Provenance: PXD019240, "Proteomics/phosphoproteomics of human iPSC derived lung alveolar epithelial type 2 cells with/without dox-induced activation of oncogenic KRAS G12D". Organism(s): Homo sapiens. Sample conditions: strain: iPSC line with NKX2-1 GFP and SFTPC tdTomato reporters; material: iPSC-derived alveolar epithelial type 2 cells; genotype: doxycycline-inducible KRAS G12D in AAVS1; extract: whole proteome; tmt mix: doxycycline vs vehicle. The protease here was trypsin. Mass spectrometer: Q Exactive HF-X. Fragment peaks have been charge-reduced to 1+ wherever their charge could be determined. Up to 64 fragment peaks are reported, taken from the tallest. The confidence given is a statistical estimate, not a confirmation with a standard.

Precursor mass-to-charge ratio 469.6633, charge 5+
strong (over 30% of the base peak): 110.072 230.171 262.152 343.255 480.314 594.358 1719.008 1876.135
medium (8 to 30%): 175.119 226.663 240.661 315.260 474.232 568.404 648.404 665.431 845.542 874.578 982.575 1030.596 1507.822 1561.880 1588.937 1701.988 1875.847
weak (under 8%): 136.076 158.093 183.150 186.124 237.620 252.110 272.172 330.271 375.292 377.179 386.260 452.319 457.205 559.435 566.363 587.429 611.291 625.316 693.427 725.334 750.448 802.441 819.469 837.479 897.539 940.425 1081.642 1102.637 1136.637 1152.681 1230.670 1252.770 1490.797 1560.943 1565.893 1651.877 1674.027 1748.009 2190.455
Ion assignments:
262.152: y2
110.072: immonium H
594.358: b3
230.171: tag ion
480.314: b2
343.255: b1
474.232: y4
1030.596: b8-NH3
240.661: b2++
175.119: y1
1507.822: y11
315.260: a1
568.404: int. PLK[+229.1629]
665.431: a4
611.291: y5
377.179: y3
237.620: y4++
725.334: y6
1490.797: y11-NH3
750.448: b5
452.319: a2
566.363: a3
693.427: b4
897.539: int. PLK[+229.1629]SQN
819.469: b6-H2O
940.425: y8
158.093: y1-NH3
252.110: int. HN
837.479: b6
1651.877: y13
457.205: y4-NH3
Proposed sequence: [+229.1629]-IHNVGSPLK[+229.1629]SQNHPDSR (prob. 0.99)
Modified residues: a TMT 6/10/11-plex tag on the N-terminus and a TMT 6/10/11-plex tag on K9; Calculated monoisotopic mass: 2343.2813 Da; Explained intensity: 57%; Source protein: DNA mismatch repair protein Msh6 (MSH6, P52701); Residues: 825-841; Protein's organism: Homo sapiens; Stretches of unproven order: P7-K9, S10-Q11